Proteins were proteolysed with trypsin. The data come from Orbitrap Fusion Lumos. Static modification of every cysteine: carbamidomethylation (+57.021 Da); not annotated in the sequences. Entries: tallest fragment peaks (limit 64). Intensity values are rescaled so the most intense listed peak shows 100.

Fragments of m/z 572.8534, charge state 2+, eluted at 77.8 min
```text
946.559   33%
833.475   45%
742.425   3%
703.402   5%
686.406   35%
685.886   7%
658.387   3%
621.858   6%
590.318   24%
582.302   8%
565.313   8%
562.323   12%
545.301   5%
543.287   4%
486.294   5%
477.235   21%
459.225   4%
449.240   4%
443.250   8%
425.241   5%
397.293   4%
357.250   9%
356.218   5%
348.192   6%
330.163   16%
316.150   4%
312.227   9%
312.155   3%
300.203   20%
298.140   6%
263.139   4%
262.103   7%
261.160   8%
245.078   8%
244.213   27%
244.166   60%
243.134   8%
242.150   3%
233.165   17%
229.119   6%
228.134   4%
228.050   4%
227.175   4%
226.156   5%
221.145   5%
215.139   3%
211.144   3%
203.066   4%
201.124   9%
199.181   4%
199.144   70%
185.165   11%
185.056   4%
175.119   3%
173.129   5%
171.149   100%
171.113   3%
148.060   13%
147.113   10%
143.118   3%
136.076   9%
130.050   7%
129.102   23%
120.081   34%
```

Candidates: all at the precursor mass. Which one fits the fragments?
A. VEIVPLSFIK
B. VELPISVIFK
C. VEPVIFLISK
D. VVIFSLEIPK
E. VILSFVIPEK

(D)

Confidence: 99%
Peak identities: 171.15 a2, 199.14 b2, 244.17 y2, 833.48 y7, 686.41 y6, 120.08 imm. F, 946.56 y8, 129.10 y1-18, 477.24 internal FSLE, 233.17 internal IF-28, 330.16 internal SLE, 147.11 y1, 201.12 internal SL, 357.25 y3, 312.23 b3, 443.25 internal SLEI, 261.16 internal IF, 243.13 internal LE, 348.19 internal IFS, 173.13 internal SL-28, 226.16 y2-18, 356.22 internal LEI, 486.29 y4, 312.16 internal SLE-18, 215.14 internal LE-28, 211.14 internal IP